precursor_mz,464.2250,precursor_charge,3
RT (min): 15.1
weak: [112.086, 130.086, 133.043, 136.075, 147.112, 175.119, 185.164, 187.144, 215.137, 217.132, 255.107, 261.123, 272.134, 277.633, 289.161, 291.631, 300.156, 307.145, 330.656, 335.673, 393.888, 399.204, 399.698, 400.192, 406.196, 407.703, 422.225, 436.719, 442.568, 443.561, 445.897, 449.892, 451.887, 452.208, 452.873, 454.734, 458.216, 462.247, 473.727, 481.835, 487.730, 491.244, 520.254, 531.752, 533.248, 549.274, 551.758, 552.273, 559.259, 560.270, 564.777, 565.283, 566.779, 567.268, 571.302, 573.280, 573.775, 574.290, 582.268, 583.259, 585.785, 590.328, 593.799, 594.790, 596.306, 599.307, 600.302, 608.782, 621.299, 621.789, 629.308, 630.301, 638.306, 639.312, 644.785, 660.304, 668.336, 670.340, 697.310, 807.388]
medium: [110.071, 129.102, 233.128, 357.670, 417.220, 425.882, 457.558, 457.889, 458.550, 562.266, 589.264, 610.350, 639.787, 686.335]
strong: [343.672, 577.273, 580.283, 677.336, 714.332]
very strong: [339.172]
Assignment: DRFTGHPYQNR
Confidence: high
Modified residues: none; Theoretical neutral mass: 1389.6538 Da; Bond coverage: 9 of 10; Measured neutral mass: 1389.653 Da
Interpreted peaks:
* 110.071 = imm H
* 112.086 = imm R-NH3
* 136.075 = imm Y
* 175.119 = y1
* 233.128 = internal PY-CO
* 255.107 = b2-NH3
* 261.123 = internal PY
* 272.134 = b2
* 289.161 = y2
* 330.656 = y5-NH3++
* 339.172 = y5++
* 357.670 = b6++
* 400.192 = y3-NH3
* 406.196 = b7++
* 407.703 = y6++
* 417.220 = y3
* 425.882 = y10+++
* 458.550 = precursor-NH3+++
* 462.247 = internal RFTG
* 487.730 = b8++
* 520.254 = b4
* 549.274 = a5
* 551.758 = b9++
* 559.259 = b5-H2O
* 560.270 = y9++
* 577.273 = b5
* 580.283 = y4
* 608.782 = b10++
* 660.304 = y5-NH3
* 677.336 = y5
* 686.335 = a6
* 697.310 = b6-NH3
* 714.332 = b6

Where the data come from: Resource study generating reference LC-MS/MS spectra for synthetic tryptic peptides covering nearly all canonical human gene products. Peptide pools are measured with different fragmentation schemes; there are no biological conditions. Fragmentation was carried out by HCD. Source: synthetic peptides.